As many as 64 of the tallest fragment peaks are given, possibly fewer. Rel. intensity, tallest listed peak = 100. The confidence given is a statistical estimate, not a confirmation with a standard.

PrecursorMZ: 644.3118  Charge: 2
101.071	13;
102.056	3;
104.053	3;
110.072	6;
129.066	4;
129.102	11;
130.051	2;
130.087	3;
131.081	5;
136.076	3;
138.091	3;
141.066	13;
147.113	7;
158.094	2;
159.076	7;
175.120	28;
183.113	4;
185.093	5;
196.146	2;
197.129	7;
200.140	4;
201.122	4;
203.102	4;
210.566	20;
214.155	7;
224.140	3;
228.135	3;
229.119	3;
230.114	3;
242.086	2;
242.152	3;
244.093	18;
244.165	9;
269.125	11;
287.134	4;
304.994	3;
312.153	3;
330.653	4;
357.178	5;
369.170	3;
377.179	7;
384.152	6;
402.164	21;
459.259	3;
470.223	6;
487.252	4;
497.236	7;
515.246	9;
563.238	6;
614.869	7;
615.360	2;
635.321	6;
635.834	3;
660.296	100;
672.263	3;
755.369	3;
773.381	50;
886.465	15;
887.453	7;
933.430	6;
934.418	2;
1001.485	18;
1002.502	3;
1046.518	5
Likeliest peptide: GTQDILPGESDR
Confidence in the match: very strong
Mods: none
Elemental formula: C52H86N16O22
Monoisotopic mass: 1286.6103 Da
Cleavages seen: 8 of 11
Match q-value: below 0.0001
Protein match: Histidine--tRNA ligase (hisS, O32039)
Protein positions: 8-19
Measured neutral mass: 1286.609 Da
Peak identities:
101.071	13 "immonium Q";
102.056	3 "immonium E";
104.053	3 "none";
110.072	6 "none";
129.066	4 "none";
129.102	11 "none";
130.051	2 "none";
130.087	3 "none";
131.081	5 "a2";
136.076	3 "none";
138.091	3 "none";
141.066	13 "b2-H2O";
147.113	7 "none";
158.094	2 "y1-NH3";
159.076	7 "b2";
175.120	28 "y1";
183.113	4 "none";
185.093	5 "none";
196.146	2 "none";
197.129	7 "none";
200.140	4 "none";
201.122	4 "internal-DI-CO";
203.102	4 "none";
210.566	20 "none";
214.155	7 "none";
224.140	3 "none";
228.135	3 "none";
229.119	3 "internal-DI";
230.114	3 "internal-TQ";
242.086	2 "none";
242.152	3 "none";
244.093	18 "internal-QD";
244.165	9 "none";
269.125	11 "b3-H2O";
287.134	4 "b3";
304.994	3 "none";
312.153	3 "none";
330.653	4 "y6²⁺";
357.178	5 "internal-QDI";
369.170	3 "none";
377.179	7 "y3";
384.152	6 "b4-H2O";
402.164	21 "b4";
459.259	3 "none";
470.223	6 "none";
487.252	4 "a5";
497.236	7 "b5-H2O";
515.246	9 "b5";
563.238	6 "y5";
614.869	7 "none";
615.360	2 "none";
635.321	6 "none";
635.834	3 "none";
660.296	100 "y6";
672.263	3 "none";
755.369	3 "y7-H2O";
773.381	50 "y7";
886.465	15 "y8";
887.453	7 "none";
933.430	6 "none";
934.418	2 "none";
1001.485	18 "y9";
1002.502	3 "none";
1046.518	5 "none"

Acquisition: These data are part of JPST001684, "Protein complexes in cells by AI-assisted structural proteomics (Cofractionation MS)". Taxonomy: Bacillus subtilis subsp. subtilis str. 168. Recorded for this sample: strain: 168. Proteolysis: trypsin. The experiment used Q Exactive as its mass spectrometer.